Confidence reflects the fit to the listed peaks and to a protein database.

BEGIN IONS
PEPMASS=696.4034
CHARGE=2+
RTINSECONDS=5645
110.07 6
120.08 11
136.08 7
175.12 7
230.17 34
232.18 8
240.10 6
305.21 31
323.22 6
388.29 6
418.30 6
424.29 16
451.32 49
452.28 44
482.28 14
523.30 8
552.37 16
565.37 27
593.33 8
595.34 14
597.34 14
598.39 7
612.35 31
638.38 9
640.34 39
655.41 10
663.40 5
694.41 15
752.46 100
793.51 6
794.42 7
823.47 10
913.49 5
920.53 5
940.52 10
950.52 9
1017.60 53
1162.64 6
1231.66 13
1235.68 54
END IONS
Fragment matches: 451.32: y1 +K[TMTpro] | 598.39: y2 +F | 655.41: y3 +G | 752.46: y4 +P | 940.52: y6 +GM | 452.28: b1 +[TMTpro]-F | 640.34: b3 +GM | 794.42: b5 +PG | 638.38: y3-NH3 | 424.29: a1 | 612.35: a3 | 120.08: immonium F | 305.21: cleaved tag
Suggested sequence: [TMTpro]-FGMPGFK[TMTpro], probability 0.98
Elemental formula: C54[13C]14H104N10[15N]4O14S
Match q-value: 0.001
Species: Mus musculus
Observed mass: 1390.792 Da
Order taken from the database: G2-M3

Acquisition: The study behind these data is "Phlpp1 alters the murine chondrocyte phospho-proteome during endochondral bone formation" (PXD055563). The biological source of the sample is Mus musculus. The sample: material: chondrocytes; extract: total protein (unenriched); fraction: 01. For digestion, trypsin was used. MS instrument: Orbitrap Fusion Lumos.